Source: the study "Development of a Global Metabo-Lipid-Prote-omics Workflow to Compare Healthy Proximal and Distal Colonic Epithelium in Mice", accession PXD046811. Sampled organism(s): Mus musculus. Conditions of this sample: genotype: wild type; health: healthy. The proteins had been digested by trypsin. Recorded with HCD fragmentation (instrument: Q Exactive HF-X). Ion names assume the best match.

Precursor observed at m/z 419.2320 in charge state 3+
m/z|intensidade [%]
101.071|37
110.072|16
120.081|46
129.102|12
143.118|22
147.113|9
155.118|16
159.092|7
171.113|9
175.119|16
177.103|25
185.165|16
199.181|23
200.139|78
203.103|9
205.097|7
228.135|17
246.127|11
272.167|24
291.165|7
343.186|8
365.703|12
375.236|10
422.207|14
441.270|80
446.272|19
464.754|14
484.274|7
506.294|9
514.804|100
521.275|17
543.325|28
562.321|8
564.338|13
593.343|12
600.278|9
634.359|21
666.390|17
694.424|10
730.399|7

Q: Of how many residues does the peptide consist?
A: It contains 11 residues.

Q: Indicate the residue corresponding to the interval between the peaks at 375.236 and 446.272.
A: Taking the difference yields 71.036, in agreement with alanine (A), residue mass 71.037.

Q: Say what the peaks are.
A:
mz,ion
175.12,y1 +R
375.24,y3 +SL
446.27,y4 +A
543.33,y5 +P
272.17,y5^2
600.28,b5
110.07,imm(H)
120.08,imm(F)

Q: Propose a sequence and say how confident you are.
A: FLHDSLPASLR 99%

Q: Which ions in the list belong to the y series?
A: y1, y3, y4 and y5.

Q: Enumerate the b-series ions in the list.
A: b5.

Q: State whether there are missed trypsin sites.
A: Zero missed sites.